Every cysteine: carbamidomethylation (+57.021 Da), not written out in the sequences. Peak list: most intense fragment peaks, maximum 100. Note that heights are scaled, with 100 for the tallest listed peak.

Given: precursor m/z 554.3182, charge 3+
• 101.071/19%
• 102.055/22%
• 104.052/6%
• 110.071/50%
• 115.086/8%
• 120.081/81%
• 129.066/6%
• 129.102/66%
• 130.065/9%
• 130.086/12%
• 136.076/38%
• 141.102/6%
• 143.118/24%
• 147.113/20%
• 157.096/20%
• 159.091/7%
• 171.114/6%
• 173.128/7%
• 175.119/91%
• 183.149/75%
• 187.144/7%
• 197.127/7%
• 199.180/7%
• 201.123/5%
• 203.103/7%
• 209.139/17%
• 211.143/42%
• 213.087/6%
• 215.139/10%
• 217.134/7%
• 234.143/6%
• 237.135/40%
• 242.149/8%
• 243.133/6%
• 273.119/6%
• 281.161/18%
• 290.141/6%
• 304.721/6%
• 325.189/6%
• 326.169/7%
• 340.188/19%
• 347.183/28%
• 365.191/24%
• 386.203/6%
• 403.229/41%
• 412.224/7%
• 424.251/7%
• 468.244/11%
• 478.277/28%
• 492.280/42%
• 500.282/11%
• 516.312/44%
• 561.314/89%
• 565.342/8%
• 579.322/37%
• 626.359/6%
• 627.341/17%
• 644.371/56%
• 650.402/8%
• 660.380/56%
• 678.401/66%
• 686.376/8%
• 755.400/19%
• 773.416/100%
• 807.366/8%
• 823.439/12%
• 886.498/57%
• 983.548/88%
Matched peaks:
- 175.119: y1
- 290.141: y2
- 403.229: y3
- 516.312: y4
- 644.371: y5
- 773.416: y6
- 886.498: y7
- 983.548: y8
- 492.280: y8^2
- 237.135: b2
- 365.191: b3
- 478.277: b4
- 579.322: b5
- 678.401: b6
- 273.119: y2-NH3
- 386.203: y3-NH3
- 626.359: y5-H2O
- 627.341: y5-NH3
- 755.400: y6-H2O
- 347.183: b3-H2O
- 561.314: b5-H2O
- 281.161: b5-H2O^2
- 660.380: b6-H2O
- 500.282: b9-H2O^2
- 209.139: a2
- 650.402: a6
- 173.128: internal-TV-CO
- 183.149: internal-PL-CO
- 187.144: internal-LT-CO
- 197.127: internal-VP
- 201.123: internal-TV
- 211.143: internal-PL
- 215.139: internal-LT
- 242.149: internal-QL
- 243.133: internal-LE
- 340.188: internal-PLE
- 468.244: internal-PLEQ
- 101.071: Imm-Q
- 102.055: Imm-E
- 110.071: Imm-H
Putative peptide: HVQLTVPLEQLIDR, 99%
Modifications: none | Formula: C74H125N21O22 | Monoisotopic mass: 1659.9308 Da | Error: +1.2 ppm | Intensity explained: 76% | Backbone bonds with an ion: 12 of 13 | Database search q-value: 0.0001

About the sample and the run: Digestion protease: trypsin. Instrument: Q Exactive.